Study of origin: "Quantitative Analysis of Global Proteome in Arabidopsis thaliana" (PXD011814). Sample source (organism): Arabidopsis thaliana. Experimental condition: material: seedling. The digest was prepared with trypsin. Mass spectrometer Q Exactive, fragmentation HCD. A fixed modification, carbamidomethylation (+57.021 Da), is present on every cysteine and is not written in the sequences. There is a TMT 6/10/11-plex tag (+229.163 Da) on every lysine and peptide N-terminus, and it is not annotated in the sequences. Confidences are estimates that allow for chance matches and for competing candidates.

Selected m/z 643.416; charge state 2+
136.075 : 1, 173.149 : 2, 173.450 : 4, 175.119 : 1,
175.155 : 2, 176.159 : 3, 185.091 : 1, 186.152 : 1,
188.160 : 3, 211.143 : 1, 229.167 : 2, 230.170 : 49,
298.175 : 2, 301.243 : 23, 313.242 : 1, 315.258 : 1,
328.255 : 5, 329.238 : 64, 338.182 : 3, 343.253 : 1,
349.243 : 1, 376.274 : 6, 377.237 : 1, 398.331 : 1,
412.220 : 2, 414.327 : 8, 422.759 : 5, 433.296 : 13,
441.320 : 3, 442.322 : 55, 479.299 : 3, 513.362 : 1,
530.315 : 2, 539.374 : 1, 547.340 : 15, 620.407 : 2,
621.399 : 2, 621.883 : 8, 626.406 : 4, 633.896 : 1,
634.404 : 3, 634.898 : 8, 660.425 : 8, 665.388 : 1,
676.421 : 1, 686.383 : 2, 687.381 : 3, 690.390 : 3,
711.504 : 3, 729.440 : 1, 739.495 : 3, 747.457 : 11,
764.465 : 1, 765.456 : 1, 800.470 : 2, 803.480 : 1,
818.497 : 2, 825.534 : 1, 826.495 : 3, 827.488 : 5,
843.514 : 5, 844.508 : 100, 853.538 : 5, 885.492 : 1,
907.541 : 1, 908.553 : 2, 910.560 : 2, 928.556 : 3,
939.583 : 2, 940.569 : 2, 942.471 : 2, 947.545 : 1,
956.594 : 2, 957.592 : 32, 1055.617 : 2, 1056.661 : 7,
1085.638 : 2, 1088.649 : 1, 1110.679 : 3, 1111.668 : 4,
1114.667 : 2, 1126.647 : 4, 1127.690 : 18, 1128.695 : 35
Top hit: VLPSLNGK
Estimated confidence: high, 99%
Mods: only the fixed ones
Monoisotopic mass: 1284.8171 Da
Backbone bonds with an ion: 7 of 7
Identified fragments: internal PS 185.091 | internal LP 211.143 | whole tag 230.170 | internal LPS 298.175 | a_1 301.243 | b_1 329.238 | y_1 376.274 | internal PSLN 412.220 | a_2 414.327 | y_6 2+ 422.759 | y_2 433.296 | b_2 442.322 | y_7 2+ 479.299 | y_3-NH3 530.315 | b_3 539.374 | y_3 547.340 | b_4 626.406 | precursor-H2O 2+ 634.404 | precursor-NH3 2+ 634.898 | y_4 660.425 | y_5-H2O 729.440 | b_5 739.495 | y_5 747.457 | a_6 825.534 | y_6-H2O 826.495 | y_6-NH3 827.488 | y_6 844.508 | b_6 853.538 | b_7 910.560 | y_7-H2O 939.583 | y_7-NH3 940.569 | y_7 957.592
Likely interfering peptide: IVAYAAEYR (2+), giving y_1 175.119 | y_2 338.182 | b_3 513.362 | b_4 676.421 | b_6 818.497 | y_8 942.471 | b_7 947.545